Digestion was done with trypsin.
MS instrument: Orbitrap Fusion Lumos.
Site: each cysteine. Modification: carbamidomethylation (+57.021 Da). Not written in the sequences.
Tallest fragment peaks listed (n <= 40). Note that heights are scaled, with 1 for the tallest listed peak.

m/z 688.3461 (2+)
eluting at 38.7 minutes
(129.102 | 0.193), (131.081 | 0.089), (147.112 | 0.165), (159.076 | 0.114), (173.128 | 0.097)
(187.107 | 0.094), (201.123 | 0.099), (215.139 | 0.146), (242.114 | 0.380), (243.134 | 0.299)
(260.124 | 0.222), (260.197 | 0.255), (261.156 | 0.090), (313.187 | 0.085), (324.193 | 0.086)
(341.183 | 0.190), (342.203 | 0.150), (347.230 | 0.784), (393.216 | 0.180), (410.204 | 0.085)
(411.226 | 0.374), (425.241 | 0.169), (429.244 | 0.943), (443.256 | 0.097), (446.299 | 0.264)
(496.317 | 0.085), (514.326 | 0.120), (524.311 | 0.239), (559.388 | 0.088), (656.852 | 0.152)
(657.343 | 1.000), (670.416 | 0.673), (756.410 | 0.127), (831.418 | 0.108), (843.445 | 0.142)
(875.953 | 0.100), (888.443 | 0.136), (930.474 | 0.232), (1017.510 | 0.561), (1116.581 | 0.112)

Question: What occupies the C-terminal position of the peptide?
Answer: The residue is lysine (K).

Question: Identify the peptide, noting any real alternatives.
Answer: SATVSSSVPMPAGGK (99%)

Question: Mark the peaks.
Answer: 657.343 -> y7+, 429.244 -> y5+, 1017.510 -> y11+, 242.114 -> b3-H2O+, 930.474 -> y10+, 260.124 -> b3+, 129.102 -> y1-H2O+, 341.183 -> b4-H2O+, 147.112 -> y1+, 843.445 -> y9+, 756.410 -> y8+, 159.076 -> b2+, 1116.581 -> y12+, 201.123 -> internal TV, 173.128 -> internal TV-CO, 187.107 -> y2-NH3+, 261.156 -> y3+, 131.081 -> a2+

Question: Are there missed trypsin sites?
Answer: No.

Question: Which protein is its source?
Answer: Spermatogenesis-associated protein 20 (SPATA20, Q8TB22), residues 36 to 50.